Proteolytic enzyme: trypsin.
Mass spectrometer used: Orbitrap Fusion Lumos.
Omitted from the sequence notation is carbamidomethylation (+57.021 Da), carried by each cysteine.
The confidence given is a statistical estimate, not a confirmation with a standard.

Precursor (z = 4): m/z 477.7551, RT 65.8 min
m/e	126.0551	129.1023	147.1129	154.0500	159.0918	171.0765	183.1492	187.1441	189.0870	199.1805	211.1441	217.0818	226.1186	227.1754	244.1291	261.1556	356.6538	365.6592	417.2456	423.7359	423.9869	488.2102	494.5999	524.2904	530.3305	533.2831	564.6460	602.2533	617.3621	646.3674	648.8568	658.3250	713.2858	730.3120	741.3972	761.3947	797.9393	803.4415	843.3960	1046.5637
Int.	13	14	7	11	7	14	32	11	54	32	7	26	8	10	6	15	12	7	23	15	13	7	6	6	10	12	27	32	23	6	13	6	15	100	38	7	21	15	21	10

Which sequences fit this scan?
SEPIGQHIDKWSIGVNK
Certainty: very strong, 99%
Close rivals: n/a

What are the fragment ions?
| m/z | ion |
|---|---|
| 129.1023 | y1-18 |
| 147.1129 | y1 |
| 159.0918 | imm. W |
| 183.1492 | int PI-28 |
| 189.0870 | a2 |
| 211.1441 | int PI |
| 217.0818 | b2 |
| 244.1291 | y2-17 |
| 261.1556 | y2 |
| 417.2456 | y4 |
| 423.7359 | y15^4 |
| 423.9869 | y15^4 M+1 |
| 494.5999 | y13^3 |
| 530.3305 | y5 |
| 533.2831 | int PIGQH |
| 564.6460 | y15^3 |
| 617.3621 | y6 |
| 646.3674 | int PIGQHI |
| 648.8568 | y11^2 |
| 741.3972 | y13^2 |
| 797.9393 | y14^2 |
| 803.4415 | y7 |
| 1046.5637 | y9 |